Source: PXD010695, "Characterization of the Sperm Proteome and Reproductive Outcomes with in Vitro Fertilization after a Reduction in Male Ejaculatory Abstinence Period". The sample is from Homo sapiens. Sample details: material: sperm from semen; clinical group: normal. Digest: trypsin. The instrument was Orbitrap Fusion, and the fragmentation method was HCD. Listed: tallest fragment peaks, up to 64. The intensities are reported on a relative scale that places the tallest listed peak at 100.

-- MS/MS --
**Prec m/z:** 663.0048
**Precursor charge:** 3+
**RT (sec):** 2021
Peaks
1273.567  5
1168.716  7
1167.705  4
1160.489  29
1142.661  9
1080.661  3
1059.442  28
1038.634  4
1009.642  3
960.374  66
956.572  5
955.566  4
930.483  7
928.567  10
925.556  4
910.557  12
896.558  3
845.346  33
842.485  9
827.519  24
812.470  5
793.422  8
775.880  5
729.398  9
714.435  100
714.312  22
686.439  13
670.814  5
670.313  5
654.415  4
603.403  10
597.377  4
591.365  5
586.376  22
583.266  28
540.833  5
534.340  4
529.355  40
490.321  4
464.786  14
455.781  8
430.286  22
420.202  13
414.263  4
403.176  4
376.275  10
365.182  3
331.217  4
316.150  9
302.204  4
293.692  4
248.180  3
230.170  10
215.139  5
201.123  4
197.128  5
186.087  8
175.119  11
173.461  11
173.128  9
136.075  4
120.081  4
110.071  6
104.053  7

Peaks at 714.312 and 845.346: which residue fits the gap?
Gap 131.034: methionine (M), residue mass 131.040.

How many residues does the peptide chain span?
16 amino acid residues.

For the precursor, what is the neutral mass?
Subtract 1.00728 from the m/z and multiply the result by 3: 1985.993 Da.

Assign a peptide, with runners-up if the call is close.
[TMT6plex]-TVVGQITVDMMYGGMR (high, 99%)

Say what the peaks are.
714.435: b5+, 960.374: y8+, 529.355: b3+, 845.346: y7+, 1160.489: y10+, 583.266: y5+, 1059.442: y9+, 827.519: b6+, 430.286: b2+, 586.376: b4+, 714.312: y6+, 420.202: y4+, 686.439: a5+, 910.557: b7-H2O+, 175.119: y1+, 230.170: cleaved tag, 928.567: b7+, 1142.661: b9+, 173.128: internal TV-CO, 316.150: internal TVD, 186.087: internal GQ, 104.053: immonium M, 197.128: internal IT-H2O, 215.139: internal IT, 1273.567: y11+, 403.176: y4-NH3+, 331.217: b1+, 201.123: internal TV, 136.075: immonium Y
Apparently also in the isolation window: [TMT6plex]-SLGPVELLLR (2+), giving 812.470: b6+, 896.558: y8+, 925.556: b7+, 1009.642: y9+, 1038.634: b8+